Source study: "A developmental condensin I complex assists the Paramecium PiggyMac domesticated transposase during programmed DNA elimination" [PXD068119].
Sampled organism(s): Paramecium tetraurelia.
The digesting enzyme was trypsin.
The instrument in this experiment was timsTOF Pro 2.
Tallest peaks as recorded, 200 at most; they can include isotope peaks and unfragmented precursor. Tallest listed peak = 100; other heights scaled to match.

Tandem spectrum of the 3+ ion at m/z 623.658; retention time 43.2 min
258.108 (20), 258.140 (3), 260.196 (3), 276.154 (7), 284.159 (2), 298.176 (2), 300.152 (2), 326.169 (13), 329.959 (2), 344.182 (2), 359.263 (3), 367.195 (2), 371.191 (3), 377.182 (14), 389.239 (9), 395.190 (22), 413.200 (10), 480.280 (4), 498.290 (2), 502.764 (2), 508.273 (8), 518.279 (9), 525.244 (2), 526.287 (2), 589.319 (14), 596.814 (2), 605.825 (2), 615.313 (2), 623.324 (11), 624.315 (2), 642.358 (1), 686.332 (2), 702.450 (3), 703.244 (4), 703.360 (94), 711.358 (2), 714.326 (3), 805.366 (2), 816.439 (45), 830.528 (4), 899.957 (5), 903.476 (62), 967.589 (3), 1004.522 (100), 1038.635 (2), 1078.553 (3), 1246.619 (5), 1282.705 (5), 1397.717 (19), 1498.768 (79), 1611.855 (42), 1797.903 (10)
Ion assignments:
ion	m/z
y2	260.20
y3	359.26
y7	830.53
y8	967.59
y9	1038.64
y11	1282.71
y12	1397.72
y13	1498.77
y14	1611.86
y16	1797.90
b3	258.11
b4	371.19
int GEL	300.15
Proposed sequence: AGELTDDEAHKITEVIK (confident)
PTMs: none | Molecular formula: C80H133N21O30 | Bond coverage: 10 of 16 | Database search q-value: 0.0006 | Order not fixed by the main ion series: G2-E3, D7-E8, K11-E14, I16-K17
Apparently also in the isolation window: ELTSINAELEK/2 at m/z 623.83, with y2 276.15, b3 344.18, y3 389.24, y4 518.28, y5 589.32, y6 703.36, y7 816.44, y8 903.48, y9 1004.52